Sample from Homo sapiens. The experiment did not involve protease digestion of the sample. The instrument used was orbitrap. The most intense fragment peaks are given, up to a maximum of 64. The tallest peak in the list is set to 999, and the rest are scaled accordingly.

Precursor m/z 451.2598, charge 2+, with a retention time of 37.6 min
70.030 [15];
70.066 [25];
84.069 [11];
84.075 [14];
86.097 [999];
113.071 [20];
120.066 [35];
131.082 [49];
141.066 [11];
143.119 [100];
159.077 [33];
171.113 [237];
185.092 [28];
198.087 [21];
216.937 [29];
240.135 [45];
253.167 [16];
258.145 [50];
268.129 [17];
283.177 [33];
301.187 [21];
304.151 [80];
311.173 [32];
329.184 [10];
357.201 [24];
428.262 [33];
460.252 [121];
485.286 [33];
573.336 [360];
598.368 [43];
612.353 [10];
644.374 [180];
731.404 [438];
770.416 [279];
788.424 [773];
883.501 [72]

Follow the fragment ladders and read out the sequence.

The precursor has m/z 451.2598 and charge 2+, which gives a neutral mass of 900.505 Da.

The y ladder begins at 19.018 (water plus a proton) and is read from the C-terminus:
y1 120.066: +101.048 = T
y3 304.151: +184.085 = possibly P + S (order not shown)
y4 460.252: +156.101 = R
y5 573.336: +113.084 = L/I
y6 644.374: +71.038 = A
y7 731.404: +87.030 = S
y8 788.424: +57.020 = G
Spacing between the final y ion and MH+: 113.09 = L/I

b ions in order from the N-terminus, measured from a proton (1.007):
b2 171.113: +170.106 = possibly A + V, or G + L/I (order not shown)
b3 258.145: +87.032 = S
b4 329.184: +71.039 = A
b6 598.368: +269.184 = possibly L/I + R (order not shown)
The last b ion falls 285.13 short of MH+ minus water, which corresponds to possibly E + R, or V + W (order not shown)

Putting the steps together: LGSALR(184.085 Da)T. This is not a full sequence. Any L could be I.

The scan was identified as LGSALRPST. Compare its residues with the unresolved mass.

184.085 = PS (calculated 184.085)
Peptide mass: 900.503 Da (calculated).

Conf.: 99%
Ions assigned:
- immonium P, 70.066
- immonium L/I, 86.097
- y1, 120.066
- internal SA-CO, 131.082
- internal SA-H2O, 141.066
- a2, 143.119
- internal SA, 159.077
- b2, 171.113
- internal PS, 185.092
- b3-H2O, 240.135
- b3, 258.145
- a4, 301.187
- y3, 304.151
- b4-H2O, 311.173
- b4, 329.184
- y7-H2O(2+), 357.201
- internal SALR, 428.262
- y4, 460.252
- y5, 573.336
- b6, 598.368
- y6, 644.374
- y7, 731.404
- y8-H2O, 770.416
- y8, 788.424